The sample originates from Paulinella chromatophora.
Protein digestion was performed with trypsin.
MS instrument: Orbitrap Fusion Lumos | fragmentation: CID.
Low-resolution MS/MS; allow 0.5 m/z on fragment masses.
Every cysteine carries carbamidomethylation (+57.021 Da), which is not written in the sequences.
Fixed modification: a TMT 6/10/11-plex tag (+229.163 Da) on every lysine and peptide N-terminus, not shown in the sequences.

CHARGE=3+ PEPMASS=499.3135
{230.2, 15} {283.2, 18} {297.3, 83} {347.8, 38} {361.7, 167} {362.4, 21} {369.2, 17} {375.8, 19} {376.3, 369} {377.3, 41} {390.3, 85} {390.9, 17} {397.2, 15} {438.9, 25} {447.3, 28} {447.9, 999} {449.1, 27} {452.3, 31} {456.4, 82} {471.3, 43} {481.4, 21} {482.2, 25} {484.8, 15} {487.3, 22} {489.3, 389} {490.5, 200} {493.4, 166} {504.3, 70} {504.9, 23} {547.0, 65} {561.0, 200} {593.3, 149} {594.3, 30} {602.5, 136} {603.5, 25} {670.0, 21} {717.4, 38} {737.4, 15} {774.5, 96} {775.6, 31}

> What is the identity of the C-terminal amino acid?
Lysine (K).

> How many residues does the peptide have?
Number of residues: 9.

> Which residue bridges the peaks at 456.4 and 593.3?
gap=136.9; residue=histidine (H); residue mass=137.1

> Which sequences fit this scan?
IIHEGDLLK, 99%

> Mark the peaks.
| m/z | ion |
|---|---|
| 447.9 | b6++ |
| 489.3 | y2+ |
| 376.3 | y1+ |
| 561.0 | b8++ |
| 361.7 | b4++ |
| 493.4 | precursor-H2O+++ |
| 593.3 | b3+ |
| 602.5 | y3+ |
| 774.5 | y5+ |
| 390.3 | b5++ |
| 297.3 | b3++ |
| 456.4 | b2+ |
| 504.3 | b7++ |
| 471.3 | y2-H2O+ |
| 377.3 | y1+ 13C |
| 717.4 | y4+ |
| 452.3 | y6++ |
| 775.6 | y5+ 13C |
| 594.3 | b3+ 13C |
| 603.5 | y3+ 13C |

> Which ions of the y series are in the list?
y1, y2, y3, y4, y5 and y6.

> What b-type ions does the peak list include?
b2, b3, b4, b5, b6, b7 and b8.

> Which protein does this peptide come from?
Methionine aminopeptidase (map, B1X3G2), residues 110 to 118.